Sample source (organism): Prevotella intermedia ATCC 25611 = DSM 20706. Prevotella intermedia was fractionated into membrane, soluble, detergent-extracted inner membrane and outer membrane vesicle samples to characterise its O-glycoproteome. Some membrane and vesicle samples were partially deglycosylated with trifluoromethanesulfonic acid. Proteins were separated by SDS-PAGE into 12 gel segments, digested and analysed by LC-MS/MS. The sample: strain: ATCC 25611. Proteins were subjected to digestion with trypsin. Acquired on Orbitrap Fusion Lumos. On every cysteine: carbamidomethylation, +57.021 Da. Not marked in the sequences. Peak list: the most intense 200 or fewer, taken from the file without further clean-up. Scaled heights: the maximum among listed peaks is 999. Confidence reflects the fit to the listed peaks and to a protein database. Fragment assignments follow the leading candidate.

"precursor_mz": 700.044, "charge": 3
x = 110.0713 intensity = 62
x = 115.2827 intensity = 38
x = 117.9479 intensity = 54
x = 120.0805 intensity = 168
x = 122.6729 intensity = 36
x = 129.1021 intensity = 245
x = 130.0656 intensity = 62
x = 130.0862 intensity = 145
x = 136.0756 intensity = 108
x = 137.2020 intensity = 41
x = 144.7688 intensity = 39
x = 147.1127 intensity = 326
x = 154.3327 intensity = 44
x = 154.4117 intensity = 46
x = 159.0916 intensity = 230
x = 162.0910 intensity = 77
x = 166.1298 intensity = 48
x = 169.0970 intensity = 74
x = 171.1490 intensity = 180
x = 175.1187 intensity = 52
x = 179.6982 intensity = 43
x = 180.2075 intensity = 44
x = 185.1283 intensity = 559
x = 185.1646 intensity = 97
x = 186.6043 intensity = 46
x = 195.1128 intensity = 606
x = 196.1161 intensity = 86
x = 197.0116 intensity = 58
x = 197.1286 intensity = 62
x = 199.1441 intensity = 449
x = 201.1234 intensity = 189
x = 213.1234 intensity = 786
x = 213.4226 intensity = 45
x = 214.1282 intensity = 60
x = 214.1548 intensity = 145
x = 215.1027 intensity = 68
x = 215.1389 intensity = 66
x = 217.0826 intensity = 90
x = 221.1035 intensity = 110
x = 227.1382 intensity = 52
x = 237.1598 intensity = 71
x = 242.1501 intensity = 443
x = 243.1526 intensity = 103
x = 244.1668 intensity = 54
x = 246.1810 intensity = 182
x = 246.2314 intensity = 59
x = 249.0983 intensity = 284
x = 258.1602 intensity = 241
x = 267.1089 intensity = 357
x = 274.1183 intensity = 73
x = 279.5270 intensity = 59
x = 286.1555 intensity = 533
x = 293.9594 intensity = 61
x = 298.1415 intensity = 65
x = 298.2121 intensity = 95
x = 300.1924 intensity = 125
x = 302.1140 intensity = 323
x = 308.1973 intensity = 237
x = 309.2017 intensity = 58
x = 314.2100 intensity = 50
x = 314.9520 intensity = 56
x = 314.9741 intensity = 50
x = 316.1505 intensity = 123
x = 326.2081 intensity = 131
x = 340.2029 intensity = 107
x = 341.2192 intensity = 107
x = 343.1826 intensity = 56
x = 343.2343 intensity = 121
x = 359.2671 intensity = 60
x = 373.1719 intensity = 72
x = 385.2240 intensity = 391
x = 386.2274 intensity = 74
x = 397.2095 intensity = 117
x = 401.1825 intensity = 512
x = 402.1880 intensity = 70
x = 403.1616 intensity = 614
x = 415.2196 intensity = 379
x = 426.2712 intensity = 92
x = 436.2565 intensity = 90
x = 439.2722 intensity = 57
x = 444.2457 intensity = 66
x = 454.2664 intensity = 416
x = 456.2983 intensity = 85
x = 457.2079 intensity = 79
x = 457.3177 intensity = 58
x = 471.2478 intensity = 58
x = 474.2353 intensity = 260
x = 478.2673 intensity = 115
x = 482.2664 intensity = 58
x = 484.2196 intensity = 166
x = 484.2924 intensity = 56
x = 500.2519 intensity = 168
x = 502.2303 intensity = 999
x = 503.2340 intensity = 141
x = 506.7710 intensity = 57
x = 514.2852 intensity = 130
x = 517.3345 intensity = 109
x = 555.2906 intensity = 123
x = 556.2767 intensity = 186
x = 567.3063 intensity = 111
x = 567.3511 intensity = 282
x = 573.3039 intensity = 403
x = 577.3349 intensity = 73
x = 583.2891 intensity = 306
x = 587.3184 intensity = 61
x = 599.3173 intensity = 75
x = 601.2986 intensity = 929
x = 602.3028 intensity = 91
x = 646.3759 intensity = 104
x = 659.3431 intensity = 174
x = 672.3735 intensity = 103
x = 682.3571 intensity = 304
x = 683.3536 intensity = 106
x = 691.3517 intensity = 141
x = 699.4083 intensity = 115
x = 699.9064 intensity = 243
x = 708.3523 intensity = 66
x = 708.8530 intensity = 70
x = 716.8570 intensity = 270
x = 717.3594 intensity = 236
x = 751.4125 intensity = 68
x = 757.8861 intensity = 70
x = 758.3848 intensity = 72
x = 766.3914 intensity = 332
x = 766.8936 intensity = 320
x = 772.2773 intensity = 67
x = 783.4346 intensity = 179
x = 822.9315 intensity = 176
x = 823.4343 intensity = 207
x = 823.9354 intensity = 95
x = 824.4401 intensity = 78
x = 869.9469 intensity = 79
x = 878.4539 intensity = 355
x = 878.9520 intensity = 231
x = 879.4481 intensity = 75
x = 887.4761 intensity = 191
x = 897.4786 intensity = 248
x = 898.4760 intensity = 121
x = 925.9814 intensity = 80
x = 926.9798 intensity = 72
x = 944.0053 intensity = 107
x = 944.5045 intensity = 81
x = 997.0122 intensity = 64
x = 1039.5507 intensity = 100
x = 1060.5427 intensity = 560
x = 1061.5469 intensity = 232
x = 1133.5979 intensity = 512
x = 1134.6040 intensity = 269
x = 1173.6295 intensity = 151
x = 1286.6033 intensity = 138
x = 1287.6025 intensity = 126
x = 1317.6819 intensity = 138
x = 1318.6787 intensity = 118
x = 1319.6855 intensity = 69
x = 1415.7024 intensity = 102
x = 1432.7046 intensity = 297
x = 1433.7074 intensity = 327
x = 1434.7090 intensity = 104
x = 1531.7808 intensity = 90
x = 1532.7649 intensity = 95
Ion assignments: 147.1127 y1 +K; 246.1810 y2 +V; 359.2671 y3 +I; 517.3345 y5 +GT; 646.3759 y6 +E; 783.4346 y7 +H; 897.4786 y8 +N; 1060.5427 y9 +Y; 1173.6295 y10 +I; 587.3184 y10²⁺; 1317.6819 y12 +GS; 659.3431 y12²⁺; 1432.7046 y13 +D; 716.8570 y13²⁺; 1531.7808 y14 +V; 766.3914 y14²⁺; 822.9315 y15²⁺ +L; 213.1234 b2 +[+26.0157]-VS; 326.2081 b3 +L; 454.2664 b4 +Q; 567.3511 b5 +L; 129.1021 y1-H2O; 130.0862 y1-NH3; 878.4539 y16-NH3²⁺; 195.1128 b2-H2O; 308.1973 b3-H2O; 436.2565 b4-H2O; 185.1283 a2; 298.2121 a3; 426.2712 a4; 314.2100 TIV internal; 341.2192 QLV internal; 373.1719 DGSI internal; 110.0713 imm H; 136.0756 imm Y; 196.1161 b2-H2O isotope; 214.1282 b2 isotope; 309.2017 b3-H2O isotope; 717.3594 y13²⁺ isotope; 766.8936 y14²⁺ isotope; 823.4343 y15²⁺ isotope; 823.9354 y15²⁺ 2nd isotope; 824.4401 y15²⁺ 3rd isotope; 878.9520 y16-NH3²⁺ isotope; 879.4481 y16-NH3²⁺ 2nd isotope; 898.4760 y8 isotope; 1061.5469 y9 isotope; 1318.6787 y12 isotope; 1319.6855 y12 2nd isotope; 1433.7074 y13 isotope; 1434.7090 y13 2nd isotope
Best candidate: [+26.0157]-VSLQLVDGSIYNHEGTIVK
Match confidence: 85%
PTMs: an acetaldehyde adduct on the N-terminus; Calculated monoisotopic mass: 2097.1106 Da; Share of listed intensity explained: 38%; Residues whose order the peaks leave open: V1-S2, G8-S9, G15-T16